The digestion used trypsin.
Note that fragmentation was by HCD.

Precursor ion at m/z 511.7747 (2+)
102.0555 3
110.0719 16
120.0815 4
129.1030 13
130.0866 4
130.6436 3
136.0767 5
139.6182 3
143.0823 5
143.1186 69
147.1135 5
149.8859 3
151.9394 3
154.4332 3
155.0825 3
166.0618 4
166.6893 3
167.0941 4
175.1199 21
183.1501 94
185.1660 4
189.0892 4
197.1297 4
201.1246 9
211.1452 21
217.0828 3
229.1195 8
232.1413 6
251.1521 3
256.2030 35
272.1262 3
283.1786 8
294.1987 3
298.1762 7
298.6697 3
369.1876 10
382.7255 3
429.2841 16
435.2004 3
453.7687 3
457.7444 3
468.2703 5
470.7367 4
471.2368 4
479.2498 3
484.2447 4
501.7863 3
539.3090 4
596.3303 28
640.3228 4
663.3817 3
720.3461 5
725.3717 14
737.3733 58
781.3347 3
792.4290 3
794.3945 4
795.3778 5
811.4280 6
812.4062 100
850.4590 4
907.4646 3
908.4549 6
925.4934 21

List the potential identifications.
#1 PISQ[Deamidated]GGIHGR [very strong, 99%]

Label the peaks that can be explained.
175.1199 y1+, 232.1413 y2+, 539.3090 y5+, 596.3303 y6+, 298.6697 y6++, 725.3717 y7+, 812.4062 y8+, 925.4934 y9+, 211.1452 b2+, 298.1762 b3+, 484.2447 b5+, 794.3945 y8-H2O+, 795.3778 y8-NH3+, 908.4549 y9-NH3+, 183.1501 a2+, 189.0892 int(SQ[Deamidated]-CO), 201.1246 int(IS), 217.0828 int(SQ[Deamidated]), 251.1521 int(IH), 110.0719 immonium H